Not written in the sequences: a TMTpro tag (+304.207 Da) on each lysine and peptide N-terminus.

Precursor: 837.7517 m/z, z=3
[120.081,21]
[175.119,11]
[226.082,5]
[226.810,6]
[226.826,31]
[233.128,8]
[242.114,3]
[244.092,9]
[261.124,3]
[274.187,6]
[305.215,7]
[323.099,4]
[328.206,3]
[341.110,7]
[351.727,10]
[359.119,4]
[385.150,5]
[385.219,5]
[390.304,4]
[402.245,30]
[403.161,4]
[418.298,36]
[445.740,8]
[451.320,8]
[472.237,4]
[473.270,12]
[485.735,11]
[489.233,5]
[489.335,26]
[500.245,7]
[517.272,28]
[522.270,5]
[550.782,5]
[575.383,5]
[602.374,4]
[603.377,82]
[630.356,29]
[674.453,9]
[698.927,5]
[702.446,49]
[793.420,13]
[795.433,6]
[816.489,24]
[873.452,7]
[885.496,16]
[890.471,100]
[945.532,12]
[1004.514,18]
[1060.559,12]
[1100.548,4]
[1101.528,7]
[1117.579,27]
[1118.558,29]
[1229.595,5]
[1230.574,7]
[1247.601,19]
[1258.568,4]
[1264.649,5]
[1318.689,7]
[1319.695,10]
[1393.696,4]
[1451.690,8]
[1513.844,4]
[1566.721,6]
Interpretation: IANVNEDGFENNPYLDQVR
Estimated confidence: confident, 99%
Mods: only the fixed ones
Chemical formula: C103[13C]7H168N28[15N]2O37
Calculated mass: 2510.2362 Da
Bond coverage: 18 of 18
Precursor neutral mass: 2510.233 Da
Order not shown by the fragments: none
Explained peaks: 890.471 y7; 603.377 b3; 702.446 b4; 418.298 b1; 402.245 y3; 630.356 y5; 1118.558 y9; 517.272 y4; 1117.579 b8; 489.335 b2; 816.489 b5; 120.081 immonium F; 1247.601 y10; 1004.514 y8; 793.420 y6; 1060.559 b7; 945.532 b6; 175.119 y1; 244.092 int NE; 674.453 a4; 445.740 y7^2; 233.128 int PY-28; 1451.690 y12; 500.245 y4-17; 1230.574 y10-17; 305.215 tag ion; 1101.528 y9-17; 873.452 y7-17; 341.110 int NED-18; 1566.721 y13; 274.187 y2; 226.082 int NE-18; 1229.595 y10-18; 575.383 a3; 550.782 y9-18^2; 489.233 int PYLD; 1264.649 b9; 385.219 y3-17; 390.304 a1; 1100.548 b8-17; 359.119 int NED; 1393.696 b10; 261.124 int PY

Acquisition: Protein cleavage by trypsin. Instrument: Orbitrap Fusion Lumos.